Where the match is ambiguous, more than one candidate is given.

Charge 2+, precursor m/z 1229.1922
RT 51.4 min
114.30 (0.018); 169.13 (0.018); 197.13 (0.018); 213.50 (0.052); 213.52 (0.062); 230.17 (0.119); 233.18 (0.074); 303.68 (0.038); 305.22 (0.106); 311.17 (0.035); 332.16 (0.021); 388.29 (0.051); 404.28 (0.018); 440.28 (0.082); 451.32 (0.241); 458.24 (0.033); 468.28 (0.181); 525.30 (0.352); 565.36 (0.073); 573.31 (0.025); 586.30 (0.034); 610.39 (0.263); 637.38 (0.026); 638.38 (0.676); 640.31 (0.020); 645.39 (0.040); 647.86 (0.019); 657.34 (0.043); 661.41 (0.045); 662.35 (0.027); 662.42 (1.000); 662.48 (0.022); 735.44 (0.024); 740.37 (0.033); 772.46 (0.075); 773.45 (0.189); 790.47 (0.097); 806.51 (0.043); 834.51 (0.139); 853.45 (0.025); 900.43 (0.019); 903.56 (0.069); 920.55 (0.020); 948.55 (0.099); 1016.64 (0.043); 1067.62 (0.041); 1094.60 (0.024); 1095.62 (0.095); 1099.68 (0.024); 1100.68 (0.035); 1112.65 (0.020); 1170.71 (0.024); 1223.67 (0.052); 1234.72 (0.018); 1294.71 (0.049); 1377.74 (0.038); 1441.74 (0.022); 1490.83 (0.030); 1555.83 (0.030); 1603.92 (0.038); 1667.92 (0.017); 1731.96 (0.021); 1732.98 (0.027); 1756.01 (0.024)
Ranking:
  [TMTpro]-YGLPVNFQAM[Oxidation]LLQPNK[TMTpro] (prob. 0.99)
Intensity explained: 84%; Bond coverage: 15 of 15; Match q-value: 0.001; Protein match: V-type proton ATPase subunit C 1 (ATP6V1C1, P21283); Species: Homo sapiens; Measured neutral mass: 2456.370 Da
Peaks accounted for: {"y1": 451.32, "y2": 565.36, "y3": 662.42, "y4": 790.47, "y5": 903.56, "y6": 1016.64, "y8": 1234.72, "b1": 468.28, "b2": 525.30, "b3": 638.38, "b4": 735.44, "b5": 834.51, "b6": 948.55, "b7": 1095.62, "b8": 1223.67, "b9": 1294.71, "b10": 1441.74, "b12": 1667.92, "y3-NH3": 645.39, "y4-H2O": 772.46, "y4-NH3": 773.45, "y7-CH4SO": 1099.68, "y8-CH4SO": 1170.71, "y13-CH4SO": 1756.01, "b10-CH4SO": 1377.74, "b11-CH4SO": 1490.83, "b12-CH4SO": 1603.92, "a1": 440.28, "a3": 610.39, "a5": 806.51, "a6": 920.55, "a7": 1067.62, "internal PV-CO": 169.13, "internal PV": 197.13, "internal PVN": 311.17, "internal AM[Oxidation]L": 332.16, "internal PVNF": 458.24, "internal PVNFQ": 586.30, "internal PVNFQA": 657.34, "tag ion": 305.22}

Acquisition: Sampled organism(s): Homo sapiens. Conditions of this sample: material: cells; health: childhood B cell precursor acute lymphoblastic leukemia; extract: soluble protein after heat treatment; fraction: 56. Digestion protease: trypsin. Fragmentation: HCD; instrument: Q Exactive HF.